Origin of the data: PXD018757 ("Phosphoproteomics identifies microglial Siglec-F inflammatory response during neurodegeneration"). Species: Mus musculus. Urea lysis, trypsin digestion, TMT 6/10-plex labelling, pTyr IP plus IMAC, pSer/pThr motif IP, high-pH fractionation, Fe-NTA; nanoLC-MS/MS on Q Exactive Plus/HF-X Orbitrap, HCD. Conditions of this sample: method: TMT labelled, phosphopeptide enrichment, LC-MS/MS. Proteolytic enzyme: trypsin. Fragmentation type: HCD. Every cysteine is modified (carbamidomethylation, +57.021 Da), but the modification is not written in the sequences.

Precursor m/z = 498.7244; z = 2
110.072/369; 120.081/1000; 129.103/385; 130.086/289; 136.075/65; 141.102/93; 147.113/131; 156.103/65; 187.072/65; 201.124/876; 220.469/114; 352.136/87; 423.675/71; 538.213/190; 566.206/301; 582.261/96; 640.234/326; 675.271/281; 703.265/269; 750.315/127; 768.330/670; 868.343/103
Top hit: KAQMCCAK
How sure: probable
Precursor error: -0.8 ppm
Intensity explained: 33%
Cleavages seen: 3 of 7
Neutral mass: 995.434 Da
Order taken from the database: A2-M4, C5-A7
Peak labels: [(147.113, "y1"), (538.213, "y4"), (868.343, "y7"), (129.103, "y1-18"), (130.086, "y1-17"), (201.124, "y2-17")]